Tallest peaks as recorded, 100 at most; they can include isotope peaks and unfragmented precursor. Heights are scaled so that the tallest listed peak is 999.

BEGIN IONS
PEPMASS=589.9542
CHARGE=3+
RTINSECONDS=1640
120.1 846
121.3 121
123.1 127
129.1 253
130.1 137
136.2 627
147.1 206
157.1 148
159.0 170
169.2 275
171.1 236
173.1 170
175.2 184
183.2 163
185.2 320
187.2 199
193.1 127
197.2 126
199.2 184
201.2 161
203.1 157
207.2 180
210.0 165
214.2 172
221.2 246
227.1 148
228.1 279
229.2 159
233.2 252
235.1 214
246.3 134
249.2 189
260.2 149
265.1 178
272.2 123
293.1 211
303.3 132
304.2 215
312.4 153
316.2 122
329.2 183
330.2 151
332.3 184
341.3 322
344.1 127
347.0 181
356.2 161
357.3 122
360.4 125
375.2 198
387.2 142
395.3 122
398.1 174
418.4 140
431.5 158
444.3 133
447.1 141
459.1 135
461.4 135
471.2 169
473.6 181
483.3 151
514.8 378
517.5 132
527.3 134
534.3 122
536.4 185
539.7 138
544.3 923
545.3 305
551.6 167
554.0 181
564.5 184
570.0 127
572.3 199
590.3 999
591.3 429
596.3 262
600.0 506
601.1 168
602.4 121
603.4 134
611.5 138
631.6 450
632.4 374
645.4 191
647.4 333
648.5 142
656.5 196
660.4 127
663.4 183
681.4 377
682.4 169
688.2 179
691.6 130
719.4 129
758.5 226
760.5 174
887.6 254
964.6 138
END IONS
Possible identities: {"GSTFIAYSM(+15.99)IHPGSGAR": "99%"}
Modifications: oxidation on M9; Intensity explained: 27%; Cleavages seen: 9 of 16; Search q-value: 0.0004; Measured neutral mass: 1766.841 Da
Labelled peaks:
120.1 imm F
136.2 imm Y
175.2 y1
228.1 b3-H2O or y2-H2O
246.3 y2 or b3
303.3 y3
341.3 y7²⁺
375.2 b4-H2O
447.1 y5
471.2 y9²⁺
514.8 y10²⁺
544.3 y6
545.3 y6 isotope
596.3 y11²⁺
631.6 y12²⁺
681.4 y7
682.4 y7 isotope

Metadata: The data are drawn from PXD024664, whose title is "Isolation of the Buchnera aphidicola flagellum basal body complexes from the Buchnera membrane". Species sampled: Buchnera aphidicola str. APS (Acyrthosiphon pisum). Recorded for this sample: strain: APS (symbiont of Acyrthosiphon pisum); material: Buchnera cells isolated from pea aphids; host: Acyrthosiphon pisum line LSR1, 4th instar. enzyme=trypsin. Instrument used: Orbitrap Fusion. The fragment scans are low resolution (about ±0.5 m/z).